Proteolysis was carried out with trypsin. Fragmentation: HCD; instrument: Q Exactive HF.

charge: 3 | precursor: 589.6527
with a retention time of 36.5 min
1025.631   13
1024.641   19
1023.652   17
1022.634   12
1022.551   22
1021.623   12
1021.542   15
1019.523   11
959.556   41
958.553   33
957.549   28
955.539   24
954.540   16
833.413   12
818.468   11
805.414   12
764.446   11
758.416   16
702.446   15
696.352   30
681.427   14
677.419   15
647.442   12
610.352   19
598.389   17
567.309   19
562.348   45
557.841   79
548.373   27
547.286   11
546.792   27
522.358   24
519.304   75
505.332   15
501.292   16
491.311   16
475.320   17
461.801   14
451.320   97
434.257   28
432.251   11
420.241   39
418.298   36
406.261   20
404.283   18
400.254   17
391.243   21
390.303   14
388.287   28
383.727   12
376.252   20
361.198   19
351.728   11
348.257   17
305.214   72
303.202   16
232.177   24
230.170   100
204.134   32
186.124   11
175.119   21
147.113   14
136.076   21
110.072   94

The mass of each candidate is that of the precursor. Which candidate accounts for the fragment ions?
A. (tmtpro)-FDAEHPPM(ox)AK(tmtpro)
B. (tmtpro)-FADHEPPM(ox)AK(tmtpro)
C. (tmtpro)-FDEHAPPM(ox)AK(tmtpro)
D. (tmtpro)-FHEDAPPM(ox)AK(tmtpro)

C
b and y ions that find a matching peak: 5 for A, 4 for B, 7 for C and 5 for D.

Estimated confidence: 0.95
Peak identities: 451.320: y1, 522.358: y2, 383.727: y4^2+, 432.251: y5^2+, 567.309: b2, 696.352: b3, 833.413: b4, 505.332: y2-17, 702.446: y4-64, 351.728: y4-64^2+, 400.254: y5-64^2+, 805.414: a4, 110.072: immonium H, 305.214: cleaved tag